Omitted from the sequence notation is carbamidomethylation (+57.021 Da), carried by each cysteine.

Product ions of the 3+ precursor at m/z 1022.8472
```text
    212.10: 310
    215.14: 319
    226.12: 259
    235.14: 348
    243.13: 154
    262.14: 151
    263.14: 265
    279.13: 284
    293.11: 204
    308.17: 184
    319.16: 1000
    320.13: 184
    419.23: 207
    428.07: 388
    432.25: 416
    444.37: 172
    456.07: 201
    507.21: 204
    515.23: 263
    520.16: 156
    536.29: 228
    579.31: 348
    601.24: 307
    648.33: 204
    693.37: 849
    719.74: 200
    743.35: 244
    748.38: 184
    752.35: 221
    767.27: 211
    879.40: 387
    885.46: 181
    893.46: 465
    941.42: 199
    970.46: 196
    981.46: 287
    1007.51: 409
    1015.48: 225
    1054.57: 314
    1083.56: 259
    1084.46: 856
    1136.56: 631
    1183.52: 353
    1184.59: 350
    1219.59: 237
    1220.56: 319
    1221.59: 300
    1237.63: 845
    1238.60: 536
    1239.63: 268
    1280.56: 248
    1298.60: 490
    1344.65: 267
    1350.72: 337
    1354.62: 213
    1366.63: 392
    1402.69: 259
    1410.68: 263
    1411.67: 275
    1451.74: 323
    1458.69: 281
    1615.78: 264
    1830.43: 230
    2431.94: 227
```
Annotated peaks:
262.14: y2 +DK
319.16: y3 +G
432.25: y4 +I
579.31: y5 +F
693.37: y6 +N
893.46: y8 +SI
1007.51: y9 +N
1136.56: y10 +E
1237.63: y11 +T
1451.74: y13 +TL
419.23: b4
970.46: b9
1083.56: b10 +L
1184.59: b11 +T
1615.78: b15
1219.59: y11-H2O
507.21: internal YVED
Proposed peptide: GVYVEDIGHLTCGTLTLTENSINFIGDK, probability 0.99
Molecular formula: C134H212N34O46S | Calculated monoisotopic mass: 3065.5016 Da | Explained intensity: 35% | Residues whose order the peaks leave open: G1-V4, E5-H9, C12-L15, T16-L17, S21-I22, D27-K28

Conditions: Digestion enzyme: trypsin. Fragmentation = HCD.